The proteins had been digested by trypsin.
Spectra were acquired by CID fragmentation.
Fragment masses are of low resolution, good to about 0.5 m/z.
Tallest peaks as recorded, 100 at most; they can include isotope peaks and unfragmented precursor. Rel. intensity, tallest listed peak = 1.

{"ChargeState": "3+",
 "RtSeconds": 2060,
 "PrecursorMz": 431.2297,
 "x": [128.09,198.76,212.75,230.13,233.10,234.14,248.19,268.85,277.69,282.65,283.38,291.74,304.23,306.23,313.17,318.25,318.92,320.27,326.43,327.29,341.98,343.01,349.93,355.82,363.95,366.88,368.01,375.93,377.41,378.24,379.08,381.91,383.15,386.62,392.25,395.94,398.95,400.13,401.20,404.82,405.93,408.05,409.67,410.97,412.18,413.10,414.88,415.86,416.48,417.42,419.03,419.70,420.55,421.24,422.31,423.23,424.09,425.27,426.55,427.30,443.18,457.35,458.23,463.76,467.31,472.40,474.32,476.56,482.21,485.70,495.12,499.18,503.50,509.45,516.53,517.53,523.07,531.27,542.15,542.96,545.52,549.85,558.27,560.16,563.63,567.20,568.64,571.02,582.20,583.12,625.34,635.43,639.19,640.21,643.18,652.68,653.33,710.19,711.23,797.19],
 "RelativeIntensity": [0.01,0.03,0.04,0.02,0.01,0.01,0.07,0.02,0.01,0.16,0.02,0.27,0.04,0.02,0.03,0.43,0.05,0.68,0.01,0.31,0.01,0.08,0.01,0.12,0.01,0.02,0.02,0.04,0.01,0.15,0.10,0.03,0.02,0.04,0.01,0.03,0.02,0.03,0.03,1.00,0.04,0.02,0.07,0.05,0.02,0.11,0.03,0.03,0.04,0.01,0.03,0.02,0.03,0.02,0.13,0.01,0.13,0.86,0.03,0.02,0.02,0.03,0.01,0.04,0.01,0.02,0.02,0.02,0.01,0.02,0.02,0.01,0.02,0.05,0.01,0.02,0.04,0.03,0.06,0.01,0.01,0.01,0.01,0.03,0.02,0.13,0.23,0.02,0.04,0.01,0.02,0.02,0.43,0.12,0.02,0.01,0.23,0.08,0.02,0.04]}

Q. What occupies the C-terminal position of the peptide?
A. Arginine, symbol R.

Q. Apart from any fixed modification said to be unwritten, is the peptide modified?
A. Yes. Modification entry: a TMT 6/10/11-plex tag on the N-terminus.

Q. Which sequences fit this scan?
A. (tmt)-GHASAPYFGR [very strong, 99%]

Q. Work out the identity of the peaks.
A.
379.08: y3 +FGR
542.15: y4 +Y
639.19: y5 +P
320.27: y5(2+)
710.19: y6 +A
355.82: y6(2+)
797.19: y7 +S
424.09: b2 +(tmt)-GH
582.20: b4 +AS
291.74: b4(2+)
653.33: b5 +A
327.29: b5(2+)
282.65: b4-18(2+)
318.25: b5-18(2+)
425.27: prec-18(3+)
542.96: y4 13C
583.12: b4 13C
640.21: y5 13C
711.23: y6 13C

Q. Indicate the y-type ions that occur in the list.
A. y3, y4, y5, y6 and y7.

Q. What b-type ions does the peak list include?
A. b2, b4 and b5.

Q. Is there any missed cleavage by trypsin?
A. No missed sites.

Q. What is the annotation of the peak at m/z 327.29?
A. Peak at m/z 327.29, assigned b5(2+): the first 5 residues (GHASA), charge 2+.